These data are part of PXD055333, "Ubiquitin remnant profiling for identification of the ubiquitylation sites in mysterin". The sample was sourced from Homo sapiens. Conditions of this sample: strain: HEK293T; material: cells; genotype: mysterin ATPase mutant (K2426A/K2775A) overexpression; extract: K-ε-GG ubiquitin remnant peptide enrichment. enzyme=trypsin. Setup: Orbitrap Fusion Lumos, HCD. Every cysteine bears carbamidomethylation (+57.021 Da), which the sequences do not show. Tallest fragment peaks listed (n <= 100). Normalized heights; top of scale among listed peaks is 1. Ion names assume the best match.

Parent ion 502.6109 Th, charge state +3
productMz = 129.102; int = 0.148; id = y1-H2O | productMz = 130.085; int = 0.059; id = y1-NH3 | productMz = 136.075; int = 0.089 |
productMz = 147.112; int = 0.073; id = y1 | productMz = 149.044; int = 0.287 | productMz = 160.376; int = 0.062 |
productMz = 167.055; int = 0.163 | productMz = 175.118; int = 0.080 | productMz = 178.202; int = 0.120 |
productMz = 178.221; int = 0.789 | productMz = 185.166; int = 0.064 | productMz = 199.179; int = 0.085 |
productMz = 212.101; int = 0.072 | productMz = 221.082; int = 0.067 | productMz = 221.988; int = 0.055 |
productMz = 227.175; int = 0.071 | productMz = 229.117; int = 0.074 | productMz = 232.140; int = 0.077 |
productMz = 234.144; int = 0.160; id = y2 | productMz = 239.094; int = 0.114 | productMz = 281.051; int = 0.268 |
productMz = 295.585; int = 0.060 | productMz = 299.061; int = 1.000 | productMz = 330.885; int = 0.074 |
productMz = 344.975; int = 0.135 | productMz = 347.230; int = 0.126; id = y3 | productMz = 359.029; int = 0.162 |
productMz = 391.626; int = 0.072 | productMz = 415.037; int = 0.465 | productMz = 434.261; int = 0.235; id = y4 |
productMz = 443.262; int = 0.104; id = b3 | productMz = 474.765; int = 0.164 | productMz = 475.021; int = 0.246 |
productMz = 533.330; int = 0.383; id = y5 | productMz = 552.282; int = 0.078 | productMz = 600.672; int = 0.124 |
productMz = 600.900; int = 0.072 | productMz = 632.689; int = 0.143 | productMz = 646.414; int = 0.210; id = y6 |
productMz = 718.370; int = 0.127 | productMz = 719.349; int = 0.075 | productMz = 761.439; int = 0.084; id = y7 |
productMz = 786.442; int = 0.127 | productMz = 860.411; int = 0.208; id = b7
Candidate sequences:
1. K[+114.0429]SITNSDIVSISK 0.99
Modified residues: a diglycine remnant of ubiquitin on K1
Molecular formula: C63H112N18O24
Theoretical neutral mass: 1504.8097 Da
Precursor mass error: +0.8 ppm
Intensity explained: 24%
Bonds covered: 8 of 12
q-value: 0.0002
Protein match: Centrosomal protein of 290 kDa (CEP290, O15078)
Location: 1045-1057
Organism: Homo sapiens